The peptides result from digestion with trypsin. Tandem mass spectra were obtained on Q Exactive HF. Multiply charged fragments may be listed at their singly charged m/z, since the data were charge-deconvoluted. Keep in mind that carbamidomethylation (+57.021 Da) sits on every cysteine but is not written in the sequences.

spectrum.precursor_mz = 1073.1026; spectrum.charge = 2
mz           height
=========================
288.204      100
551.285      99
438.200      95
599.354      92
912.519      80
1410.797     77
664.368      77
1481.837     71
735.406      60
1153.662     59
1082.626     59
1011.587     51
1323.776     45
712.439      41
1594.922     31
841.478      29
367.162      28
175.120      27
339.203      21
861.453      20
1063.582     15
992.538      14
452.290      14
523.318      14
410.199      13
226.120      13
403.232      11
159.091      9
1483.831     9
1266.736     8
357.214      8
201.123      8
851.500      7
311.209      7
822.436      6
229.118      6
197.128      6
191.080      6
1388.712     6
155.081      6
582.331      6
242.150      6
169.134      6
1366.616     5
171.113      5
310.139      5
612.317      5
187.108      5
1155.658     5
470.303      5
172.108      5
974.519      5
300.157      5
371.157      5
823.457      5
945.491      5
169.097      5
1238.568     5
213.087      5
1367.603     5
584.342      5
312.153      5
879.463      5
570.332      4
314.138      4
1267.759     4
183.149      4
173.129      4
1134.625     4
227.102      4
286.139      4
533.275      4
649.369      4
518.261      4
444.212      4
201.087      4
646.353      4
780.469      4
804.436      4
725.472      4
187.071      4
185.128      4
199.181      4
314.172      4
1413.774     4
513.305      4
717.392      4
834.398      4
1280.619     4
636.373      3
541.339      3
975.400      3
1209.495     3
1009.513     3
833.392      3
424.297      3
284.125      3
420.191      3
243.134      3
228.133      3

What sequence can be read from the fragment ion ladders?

The neutral mass of the precursor (m/z 1073.1026, 2+) is 2144.191 Da.

y ladder as read from the C-terminus, with water plus a proton (19.018) as the base:
y1 175.120: +156.102 = R
y2 288.204: +113.084 = L/I
y3 403.232: +115.028 = D
y5 599.354: +196.122 = a mass that would fit P + V
y6 712.439: +113.085 = L/I
y7 841.478: +129.039 = E
y8 912.519: +71.041 = A
y9 1011.587: +99.068 = V
y10 1082.626: +71.039 = A
y11 1153.662: +71.036 = A
y12 1266.736: +113.074 = L/I
y13 1323.776: +57.040 = G
y14 1410.797: +87.021 = S
y15 1481.837: +71.040 = A
y16 1594.922: +113.085 = L/I
Last y -> MH+ (whole peptide): 550.28 = a gap, not read here

Reading the b ions from the N-terminus, with a proton (1.007) as the start:
b2 213.087: +212.080 = a mass that would fit D + P
b3 310.139: +97.052 = P
b4 367.162: +57.023 = G
b5 438.200: +71.038 = A
b6 551.285: +113.085 = L/I
b7 664.368: +113.083 = L/I
b8 735.406: +71.038 = A
b9 822.436: +87.030 = S
b10 879.463: +57.027 = G
b11 992.538: +113.075 = L/I
b12 1063.582: +71.044 = A
b13 1134.625: +71.043 = A

Result: <212.080>PGALLASGLAAVAEL<196.122>DLR, incomplete where a mass is shown. L stands for leucine or isoleucine, which have the same mass.

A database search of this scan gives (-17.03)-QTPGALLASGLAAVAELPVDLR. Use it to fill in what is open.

(-17.03)-QT accounts for the 212.080 gap (calc. 212.080).
PV accounts for the 196.122 gap (calc. 196.121).
Calculated mass 2144.184 Da; observed 2144.191 Da.

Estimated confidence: 0.99
Matched peaks: 175.12 (y1), 288.20 (y2), 403.23 (y3), 599.35 (y5), 712.44 (y6), 841.48 (y7), 912.52 (y8), 1011.59 (y9), 1082.63 (y10), 1153.66 (y11), 1266.74 (y12), 1323.78 (y13), 1410.80 (y14), 1481.84 (y15), 1594.92 (y16), 213.09 (b2), 310.14 (b3), 367.16 (b4), 438.20 (b5), 551.29 (b6), 664.37 (b7), 735.41 (b8), 822.44 (b9), 879.46 (b10), 992.54 (b11), 1063.58 (b12), 1134.63 (b13), 582.33 (y5-NH3), 420.19 (b5-H2O), 533.28 (b6-H2O), 646.35 (b7-H2O), 717.39 (b8-H2O), 804.44 (b9-H2O), 861.45 (b10-H2O), 636.37 (a7), 155.08 (internal PG), 169.13 (internal PV-CO), 171.11 (internal GL), 185.13 (internal AL), 197.13 (internal PV), 201.09 (internal AE), 201.12 (internal DL-CO), 226.12 (internal PGA), 229.12 (internal DL), 242.15 (internal GAL), 243.13 (internal EL), 300.16 (internal VAE), 314.17 (internal AEL), 339.20 (internal PGAL), 452.29 (internal PGALL)